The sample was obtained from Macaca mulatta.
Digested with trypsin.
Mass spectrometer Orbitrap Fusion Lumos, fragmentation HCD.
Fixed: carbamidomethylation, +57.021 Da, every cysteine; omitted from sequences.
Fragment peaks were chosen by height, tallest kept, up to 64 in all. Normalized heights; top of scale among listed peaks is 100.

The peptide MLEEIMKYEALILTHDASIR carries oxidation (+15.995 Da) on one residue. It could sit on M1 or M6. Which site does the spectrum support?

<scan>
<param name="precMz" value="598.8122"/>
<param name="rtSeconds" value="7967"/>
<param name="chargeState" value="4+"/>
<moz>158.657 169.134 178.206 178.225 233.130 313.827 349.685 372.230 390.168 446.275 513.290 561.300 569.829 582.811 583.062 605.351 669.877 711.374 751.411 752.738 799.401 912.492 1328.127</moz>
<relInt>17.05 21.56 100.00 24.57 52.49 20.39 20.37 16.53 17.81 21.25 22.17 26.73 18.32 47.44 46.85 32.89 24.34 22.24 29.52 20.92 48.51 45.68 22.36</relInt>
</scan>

The evidence from b3 at 390.168 and y18+++ at 711.374 fits M1 and not M6. The site of modification is M1; the peptide is M[+15.9949]LEEIMKYEALILTHDASIR.

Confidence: 90%
Other contenders: MLEEIM[+15.9949]KYEALILTHDASIR - 10%
Peak labels for the leading candidate:
mz,ion
233.130,a2
349.685,y6++
390.168,b3
446.275,y4
513.290,y9++
561.300,y5
569.829,y10++
582.811,parent-CH4SO++++
583.062,parent-CH4SO++++ isotope
605.351,y11++
669.877,y12++
711.374,y18+++
751.411,y13++
799.401,y7
912.492,y8